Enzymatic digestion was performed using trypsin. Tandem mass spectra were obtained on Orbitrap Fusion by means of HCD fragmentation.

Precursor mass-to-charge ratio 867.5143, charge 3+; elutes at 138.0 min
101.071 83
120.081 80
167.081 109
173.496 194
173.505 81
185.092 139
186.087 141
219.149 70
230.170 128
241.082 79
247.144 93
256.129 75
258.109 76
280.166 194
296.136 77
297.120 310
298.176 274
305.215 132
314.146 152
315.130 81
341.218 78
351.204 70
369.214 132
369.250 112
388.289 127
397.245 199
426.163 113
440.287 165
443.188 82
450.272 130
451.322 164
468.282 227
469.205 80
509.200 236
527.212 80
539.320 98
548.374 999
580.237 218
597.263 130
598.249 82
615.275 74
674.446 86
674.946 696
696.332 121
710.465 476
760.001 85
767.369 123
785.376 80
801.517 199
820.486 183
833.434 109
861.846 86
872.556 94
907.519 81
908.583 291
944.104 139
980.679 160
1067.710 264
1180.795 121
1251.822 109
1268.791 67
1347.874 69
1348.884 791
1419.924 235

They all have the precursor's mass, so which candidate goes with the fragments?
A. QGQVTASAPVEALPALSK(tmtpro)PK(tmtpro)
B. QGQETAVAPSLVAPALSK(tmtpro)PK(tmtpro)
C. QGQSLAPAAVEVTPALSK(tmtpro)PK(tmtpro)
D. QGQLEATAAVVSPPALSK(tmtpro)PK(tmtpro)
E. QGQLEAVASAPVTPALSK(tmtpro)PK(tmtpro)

The answer is B. Matches among the b and y ions: 10 for A, 18 for B, 10 for C, 10 for D and 10 for E.

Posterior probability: 99%
Assignments:
101.071  a1
167.081  int. PS-H2O
185.092  int. PS
186.087  b2
256.129  int. APS
258.109  int. QE
280.166  int. PSL-H2O
296.136  b3-H2O
297.120  b3-NH3
298.176  int. PSL
305.215  whole tag
314.146  b3
315.130  int. GQE
369.214  int. APSL
397.245  int. PSLV
426.163  b4-NH3
443.188  b4
451.322  y1
468.282  int. PSLVA
527.212  b5-NH3
548.374  y2
597.263  b6-H2O
598.249  b6-NH3
615.275  b6
674.946  y7²⁺
696.332  b7-H2O
710.465  y8²⁺
760.001  y9²⁺
767.369  b8-H2O
785.376  b8
801.517  int. PALSK(tmtpro)
861.846  p-NH3³⁺
908.583  y12²⁺
944.104  y13²⁺
980.679  y3
1067.710  y4
1180.795  y5
1251.822  y6
1348.884  y7
1419.924  y8